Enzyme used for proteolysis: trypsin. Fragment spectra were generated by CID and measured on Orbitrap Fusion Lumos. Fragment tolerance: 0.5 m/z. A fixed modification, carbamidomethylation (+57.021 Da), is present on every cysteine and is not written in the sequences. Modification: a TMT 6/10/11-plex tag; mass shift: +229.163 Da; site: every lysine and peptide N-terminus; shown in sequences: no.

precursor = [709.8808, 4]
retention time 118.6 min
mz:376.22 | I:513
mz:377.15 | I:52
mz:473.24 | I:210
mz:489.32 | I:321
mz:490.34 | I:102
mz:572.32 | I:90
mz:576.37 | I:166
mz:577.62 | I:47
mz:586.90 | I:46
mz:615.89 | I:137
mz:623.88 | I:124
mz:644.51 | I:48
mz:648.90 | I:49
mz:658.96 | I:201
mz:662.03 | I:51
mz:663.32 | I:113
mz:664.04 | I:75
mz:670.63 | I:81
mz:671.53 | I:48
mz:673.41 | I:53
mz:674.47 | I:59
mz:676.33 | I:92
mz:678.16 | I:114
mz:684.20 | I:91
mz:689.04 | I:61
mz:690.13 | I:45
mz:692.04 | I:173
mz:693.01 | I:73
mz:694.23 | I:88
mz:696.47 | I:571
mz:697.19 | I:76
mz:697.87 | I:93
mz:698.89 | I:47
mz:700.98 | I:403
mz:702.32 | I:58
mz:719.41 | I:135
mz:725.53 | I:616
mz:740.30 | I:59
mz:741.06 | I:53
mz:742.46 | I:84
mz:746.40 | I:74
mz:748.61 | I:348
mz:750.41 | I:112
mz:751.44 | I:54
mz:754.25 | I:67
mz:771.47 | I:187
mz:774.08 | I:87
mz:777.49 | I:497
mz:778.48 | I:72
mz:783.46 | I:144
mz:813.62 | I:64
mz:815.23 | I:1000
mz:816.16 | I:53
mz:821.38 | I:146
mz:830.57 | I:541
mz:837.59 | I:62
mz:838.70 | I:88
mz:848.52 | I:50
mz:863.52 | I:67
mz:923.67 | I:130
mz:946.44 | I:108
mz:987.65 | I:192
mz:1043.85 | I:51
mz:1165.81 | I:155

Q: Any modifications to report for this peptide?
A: Yes, list oxidation on M6.

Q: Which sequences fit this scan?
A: KDPTGM(+15.99)DPDDIWQLSSSLK
How sure: 99%

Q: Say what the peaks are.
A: y1+ 376.22 | y1+ 13C 377.15 | y2+ 489.32 | y2+ 13C 490.34 | y3+ 576.37 | b8++ 658.96 | y4+ 663.32 | a2+ 674.47 | b2+ 702.32 | y5+ 750.41 | y5+ 13C 751.44 | a3+ 771.47 | b10++ 774.08 | b11-H2O++ 821.38 | b11++ 830.57 | y6+ 863.52 | b12++ 923.67 | b13++ 987.65

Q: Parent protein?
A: Signal peptidase complex subunit 2 (SPCS2, Q15005), residues 146 to 164.

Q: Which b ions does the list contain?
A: b2, b8, b10, b11, b12 and b13.

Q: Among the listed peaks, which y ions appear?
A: y1, y2, y3, y4, y5 and y6.